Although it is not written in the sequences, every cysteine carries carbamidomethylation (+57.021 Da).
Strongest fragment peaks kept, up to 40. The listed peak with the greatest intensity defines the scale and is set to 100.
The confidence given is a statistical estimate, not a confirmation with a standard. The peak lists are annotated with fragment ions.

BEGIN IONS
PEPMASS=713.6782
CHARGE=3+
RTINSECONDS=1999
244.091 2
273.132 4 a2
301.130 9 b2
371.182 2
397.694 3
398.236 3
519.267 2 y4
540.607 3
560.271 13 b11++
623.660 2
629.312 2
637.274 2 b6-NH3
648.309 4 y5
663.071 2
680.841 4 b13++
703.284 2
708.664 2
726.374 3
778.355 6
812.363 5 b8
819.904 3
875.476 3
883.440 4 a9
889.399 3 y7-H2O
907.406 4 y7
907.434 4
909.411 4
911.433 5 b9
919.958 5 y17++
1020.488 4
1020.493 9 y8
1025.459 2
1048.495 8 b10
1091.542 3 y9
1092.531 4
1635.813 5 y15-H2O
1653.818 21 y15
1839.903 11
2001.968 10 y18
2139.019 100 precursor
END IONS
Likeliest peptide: HYGQPATGVHAIQMELACR [very strong]
Chemical formula: C91H143N29O27S2
Matched intensity: 77%
Cleavages seen: 11 of 18
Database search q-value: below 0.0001
From protein: N-formylglutamate deformylase (CCNA_01009, A0A0H3C694)
Observed mass: 2138.013 Da

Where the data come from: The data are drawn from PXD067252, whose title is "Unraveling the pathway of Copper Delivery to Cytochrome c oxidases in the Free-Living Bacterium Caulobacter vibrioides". Organism: Caulobacter vibrioides NA1000. Conditions of this sample: strain: NA1000; material: whole cells. Protease: trypsin. Data acquired on timsTOF Pro.